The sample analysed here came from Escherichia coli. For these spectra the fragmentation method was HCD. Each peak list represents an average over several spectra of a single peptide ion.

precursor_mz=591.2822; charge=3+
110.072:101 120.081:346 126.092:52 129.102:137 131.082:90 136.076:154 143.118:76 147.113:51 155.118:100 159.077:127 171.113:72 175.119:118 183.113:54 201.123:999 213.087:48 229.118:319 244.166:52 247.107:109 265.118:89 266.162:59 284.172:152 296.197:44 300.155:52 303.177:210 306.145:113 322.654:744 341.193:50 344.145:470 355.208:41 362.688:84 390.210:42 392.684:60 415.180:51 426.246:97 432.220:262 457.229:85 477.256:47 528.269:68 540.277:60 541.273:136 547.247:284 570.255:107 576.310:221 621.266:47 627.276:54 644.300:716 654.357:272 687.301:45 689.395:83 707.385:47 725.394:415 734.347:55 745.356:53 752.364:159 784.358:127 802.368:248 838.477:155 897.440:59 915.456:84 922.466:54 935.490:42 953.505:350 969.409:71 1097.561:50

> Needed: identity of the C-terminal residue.
R (arginine).

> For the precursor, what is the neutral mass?
The m/z less the proton mass (1.00728), all multiplied by 3, is 1770.825 Da.

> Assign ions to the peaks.
y1+ +R at 175.119, y2+ +Q at 303.177, y3+ +E at 432.220, y4+ +D at 547.247, y5+ +P at 644.300, y5++ at 322.654, y6+ +T(cam) at 802.368, b2+ +TG at 159.077, b3+ +F at 306.145, y4-H2O++ at 265.118, y5-NH3+ at 627.276, y6-H2O+ at 784.358, y6-H2O++ at 392.684, a2+ at 131.082, imm. F at 120.081, imm. Y at 136.076

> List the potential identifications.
{"TGFYMSLIGT(cam)PDEQR": "98%"}

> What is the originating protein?
S-ribosylhomocysteine lyase (luxS, P45578), residues 85 to 99.

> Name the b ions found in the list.
b2 and b3.

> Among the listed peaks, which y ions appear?
y1, y2, y3, y4, y5 and y6.

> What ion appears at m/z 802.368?
Assignment for m/z 802.368: y6+, i.e. the last 6 residues (TPDEQR), charge 1+.